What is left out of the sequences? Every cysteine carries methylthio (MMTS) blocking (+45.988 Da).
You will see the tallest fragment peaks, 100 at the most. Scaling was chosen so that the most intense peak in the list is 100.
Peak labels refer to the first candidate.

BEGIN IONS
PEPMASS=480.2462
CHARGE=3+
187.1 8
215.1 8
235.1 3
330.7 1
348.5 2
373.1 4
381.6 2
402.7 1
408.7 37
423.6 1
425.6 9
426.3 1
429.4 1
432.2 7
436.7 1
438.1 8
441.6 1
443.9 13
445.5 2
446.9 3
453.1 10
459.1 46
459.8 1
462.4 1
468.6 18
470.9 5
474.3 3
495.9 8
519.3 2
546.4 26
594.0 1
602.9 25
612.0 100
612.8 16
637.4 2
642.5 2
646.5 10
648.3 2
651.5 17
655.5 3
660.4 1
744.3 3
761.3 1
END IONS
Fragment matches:
648.3  y5
445.5  y7^2
495.9  y8^2
546.4  y9^2
602.9  y10^2
646.5  y11^2
235.1  b2
637.4  y11-H2O^2
474.3  p-H2O^3
Proposed sequence: M[Oxidation]SLTTQLEDTKR
Reliability: 0.99
Also possible: none close
Elemental formula: C58H103N17O23S; Intensity explained: 19%; Cleavages seen: 6 of 11; Measured neutral mass: 1437.717 Da

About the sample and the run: In terms of species, the sample is from Bemisia tabaci. Recorded for this sample: material: whole adult insects; medium: cotton seedlings. Enzymatic digestion was performed using trypsin. Instrument of acquisition: LTQ Orbitrap Velos. Low-resolution MS/MS; allow 0.5 m/z on fragment masses.